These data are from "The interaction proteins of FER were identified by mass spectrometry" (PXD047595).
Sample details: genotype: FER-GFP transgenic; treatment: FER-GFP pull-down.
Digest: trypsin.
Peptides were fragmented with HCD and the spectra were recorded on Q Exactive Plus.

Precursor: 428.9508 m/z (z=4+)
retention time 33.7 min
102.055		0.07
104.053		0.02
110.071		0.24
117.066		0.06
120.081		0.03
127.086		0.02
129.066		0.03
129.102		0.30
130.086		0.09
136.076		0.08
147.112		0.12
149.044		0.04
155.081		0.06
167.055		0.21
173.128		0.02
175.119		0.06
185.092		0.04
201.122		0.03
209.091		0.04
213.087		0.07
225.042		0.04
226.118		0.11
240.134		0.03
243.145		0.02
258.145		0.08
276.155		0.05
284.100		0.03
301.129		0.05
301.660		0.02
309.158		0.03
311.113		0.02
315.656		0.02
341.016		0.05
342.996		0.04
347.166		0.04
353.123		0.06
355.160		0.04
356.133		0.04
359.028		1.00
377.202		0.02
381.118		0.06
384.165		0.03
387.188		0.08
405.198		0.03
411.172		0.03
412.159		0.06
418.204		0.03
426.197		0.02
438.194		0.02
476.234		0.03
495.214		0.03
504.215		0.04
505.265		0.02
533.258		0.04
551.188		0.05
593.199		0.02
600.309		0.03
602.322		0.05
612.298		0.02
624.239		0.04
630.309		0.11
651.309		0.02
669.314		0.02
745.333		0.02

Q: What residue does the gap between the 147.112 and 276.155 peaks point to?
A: Delta = 129.043; match: glutamate (E) (residue mass 129.043).

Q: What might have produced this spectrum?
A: NYHPDVNKDPGAEEK [secure]

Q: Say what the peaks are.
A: y1 at 147.112, y2 at 276.155, y3 at 405.198, y4 at 476.234, y5 at 533.258, y6 at 630.309, y6 2+ at 315.656, y7 at 745.333, y1-H2O at 129.102, y1-NH3 at 130.086, y2-H2O at 258.145, y3-H2O at 387.188, y6-H2O at 612.298, internal PGA at 226.118, internal PGAE at 355.160, internal PDVN at 426.197, imm(E) at 102.055, imm(H) at 110.071, imm(Y) at 136.076

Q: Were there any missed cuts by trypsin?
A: 1: after K8.

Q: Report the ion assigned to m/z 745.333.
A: The identity of the m/z 745.333 peak is y7: the last 7 residues (DPGAEEK), charge 1+.

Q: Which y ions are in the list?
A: y1, y2, y3, y4, y5, y6 and y7.

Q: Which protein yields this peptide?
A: Chaperone protein dnaJ A6, chloroplastic (DJA6, Q9SJZ7), residues 112 to 126 (shared; other genes: 1).